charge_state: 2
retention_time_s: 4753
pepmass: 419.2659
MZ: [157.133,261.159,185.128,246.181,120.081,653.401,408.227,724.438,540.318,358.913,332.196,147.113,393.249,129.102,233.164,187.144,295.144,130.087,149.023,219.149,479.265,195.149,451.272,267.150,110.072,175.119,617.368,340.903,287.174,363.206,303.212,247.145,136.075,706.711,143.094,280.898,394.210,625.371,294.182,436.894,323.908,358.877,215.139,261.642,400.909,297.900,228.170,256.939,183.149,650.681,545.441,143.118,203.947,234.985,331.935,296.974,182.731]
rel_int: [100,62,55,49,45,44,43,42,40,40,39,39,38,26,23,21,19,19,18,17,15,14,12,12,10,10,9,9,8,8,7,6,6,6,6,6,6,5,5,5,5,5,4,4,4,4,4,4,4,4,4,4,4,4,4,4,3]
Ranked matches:
#1 LALFFVK	99%
Monoisotopic mass: 836.5160 Da
Explained intensity: 73%
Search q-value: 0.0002
Protein match: Uncharacterized protein ZSWIM9 (ZSWIM9, Q86XI8)
Residues: 42-48
Measured neutral mass: 836.517 Da
Residues whose order the peaks leave open: none
Peaks accounted for: immonium F 120.08, y1-H2O 129.10, y1-NH3 130.09, y1 147.11, a2 157.13, b2 185.13, int FV-CO 219.15, y2-H2O 228.17, int LF-CO 233.16, y2 246.18, int FV 247.15, int LF 261.16, int FF-CO 267.15, int FF 295.14, int ALF 332.20, y3 393.25, int FFV 394.21, int LFF 408.23, int ALFF 479.27, y4 540.32, y5 653.40, y6 724.44

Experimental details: Sample organism: Homo sapiens. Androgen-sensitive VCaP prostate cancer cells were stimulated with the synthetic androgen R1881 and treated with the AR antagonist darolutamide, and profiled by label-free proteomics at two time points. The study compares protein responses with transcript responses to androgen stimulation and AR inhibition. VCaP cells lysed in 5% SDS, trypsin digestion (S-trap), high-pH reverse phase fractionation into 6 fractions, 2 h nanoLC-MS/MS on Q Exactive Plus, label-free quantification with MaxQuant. The protease used was trypsin. Instrument: Q Exactive Plus (fragmentation by HCD).